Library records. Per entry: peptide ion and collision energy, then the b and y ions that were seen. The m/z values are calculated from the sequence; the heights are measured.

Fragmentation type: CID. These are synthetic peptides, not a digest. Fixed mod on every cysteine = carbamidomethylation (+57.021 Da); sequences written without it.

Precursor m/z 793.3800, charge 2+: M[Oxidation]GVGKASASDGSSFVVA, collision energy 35
288.192[0.03] y_3, 304.133[0.04] b_3, 361.154[0.03] b_4, 435.260[0.02] y_4, 489.249[0.07] b_5, 522.292[0.02] y_5,
560.286[0.09] b_6, 576.253[0.06] b_13²⁺, 609.324[0.05] y_6, 641.817[0.05] y_14²⁺, 647.318[0.10] b_7, 649.788[0.27] b_14²⁺,
666.346[0.08] y_7, 691.352[0.27] y_15²⁺, 699.322[0.83] b_15²⁺, 718.355[0.18] b_8, 719.862[0.10] y_16²⁺, 748.856[1.00] b_16²⁺,
781.373[0.13] y_8, 805.387[0.10] b_9, 868.405[0.11] y_9, 920.414[0.12] b_10, 939.442[0.10] y_10, 977.436[0.02] b_11,
1026.474[0.06] y_11, 1064.468[0.10] b_12, 1097.511[0.07] y_12, 1151.500[0.06] b_13, 1225.606[0.02] y_13, 1282.627[0.04] y_14,
1298.568[0.08] b_14, 1397.637[0.06] b_15

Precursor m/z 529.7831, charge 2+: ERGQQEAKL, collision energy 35
260.197[0.19] y_2, 286.151[0.05] b_2, 331.234[0.27] y_3, 358.701[0.01] y_6²⁺, 364.670[0.04] b_6²⁺, 400.188[0.03] b_7²⁺,
460.277[0.03] y_4, 464.236[0.17] b_8²⁺, 465.262[0.19] y_8²⁺, 471.231[0.05] b_4, 599.290[0.06] b_5, 728.332[0.59] b_6,
773.415[0.02] y_7, 799.369[1.00] b_7, 927.464[0.06] b_8

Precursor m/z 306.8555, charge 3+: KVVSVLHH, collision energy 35
156.077[0.31] y_1, 203.614[0.46] y_3²⁺, 207.639[0.15] b_4²⁺, 253.148[0.08] y_4²⁺, 293.136[0.23] y_2, 346.198[0.23] y_6²⁺,
382.245[0.23] b_7²⁺, 395.732[0.69] y_7²⁺, 406.220[1.00] y_3, 414.271[0.46] b_4, 513.340[0.31] b_5

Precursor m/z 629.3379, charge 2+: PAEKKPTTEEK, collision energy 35
276.155[0.10] y_2, 298.140[0.25] b_3, 405.198[0.03] y_3, 426.235[0.36] b_4, 427.243[0.04] b_8²⁺, 480.772[0.07] y_8²⁺,
491.764[0.05] b_9²⁺, 506.246[0.05] y_4, 545.293[0.08] y_9²⁺, 554.330[0.32] b_5, 556.285[0.31] b_10²⁺, 580.812[0.22] y_10²⁺,
607.293[0.13] y_5, 651.382[0.02] b_6, 704.346[1.00] y_6, 832.441[0.63] y_7, 853.478[0.02] b_8, 960.536[0.21] y_8,
982.520[0.45] b_9, 1089.579[0.07] y_9, 1111.563[0.13] b_10, 1160.616[0.03] y_10